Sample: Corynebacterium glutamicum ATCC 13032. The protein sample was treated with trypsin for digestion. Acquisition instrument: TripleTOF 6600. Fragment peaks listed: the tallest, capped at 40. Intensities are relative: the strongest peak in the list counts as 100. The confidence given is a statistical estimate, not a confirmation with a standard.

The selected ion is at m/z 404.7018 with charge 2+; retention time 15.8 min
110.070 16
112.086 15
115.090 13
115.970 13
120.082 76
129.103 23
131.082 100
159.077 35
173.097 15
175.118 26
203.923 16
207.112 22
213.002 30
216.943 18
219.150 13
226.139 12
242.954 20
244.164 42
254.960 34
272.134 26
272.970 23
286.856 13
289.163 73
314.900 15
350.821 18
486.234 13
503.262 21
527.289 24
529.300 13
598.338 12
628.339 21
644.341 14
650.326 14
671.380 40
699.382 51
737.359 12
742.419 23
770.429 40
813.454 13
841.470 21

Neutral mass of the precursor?
The value is 807.389 Da, the product of (m/z − 1.00728) and 2.

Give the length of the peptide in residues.
7 residues in total.

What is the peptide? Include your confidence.
ASFVDNR, 99%

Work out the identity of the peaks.
112.086 (R-NH3 immonium), 120.082 (F immonium), 131.082 (a2), 159.077 (b2), 175.118 (y1), 272.134 (y2-NH3), 289.163 (y2), 486.234 (y4-NH3), 503.262 (y4), 650.326 (y5), 737.359 (y6)

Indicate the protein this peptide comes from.
Polyketide synthase modules and related proteins (Cgl2871, Q8NLR7), residues 1516 to 1522.

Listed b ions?
b2.

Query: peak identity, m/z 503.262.
m/z 503.262: y4, the last 4 residues (VDNR), charge 1+.

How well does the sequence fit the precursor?
The m/z calculates to 404.7010, so the error is +1.9 ppm.